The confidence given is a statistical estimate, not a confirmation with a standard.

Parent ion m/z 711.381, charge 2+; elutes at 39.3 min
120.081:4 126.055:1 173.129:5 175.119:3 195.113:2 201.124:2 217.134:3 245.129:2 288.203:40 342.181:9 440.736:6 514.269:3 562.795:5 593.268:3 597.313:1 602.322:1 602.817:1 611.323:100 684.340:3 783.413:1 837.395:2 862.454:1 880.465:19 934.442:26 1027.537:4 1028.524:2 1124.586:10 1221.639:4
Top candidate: SIPPFPVSGHDIR, probability 99%
Mods: none | Calculated monoisotopic mass: 1420.7463 Da | From protein: CCA tRNA nucleotidyltransferase 1, mitochondrial (TRNT1, Q96Q11) | Position in protein: 382-394 | Species: Homo sapiens | Observed mass: 1420.747 Da
Labelled peaks: 175.12 [y1] | 288.20 [y2] | 597.31 [y5] | 684.34 [y6] | 783.41 [y7] | 880.47 [y8] | 440.74 [y8++] | 1027.54 [y9] | 514.27 [y9++] | 1124.59 [y10] | 562.80 [y10++] | 1221.64 [y11] | 611.32 [y11++] | 201.12 [b2] | 862.45 [y8-H2O] | 602.32 [y11-H2O++] | 173.13 [a2] | 195.11 [int PP] | 217.13 [int PF-CO] | 245.13 [int PF] | 342.18 [int PPF] | 593.27 [int PVSGHD] | 120.08 [imm F]

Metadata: Sample source (organism): Homo sapiens. Fragmented using HCD.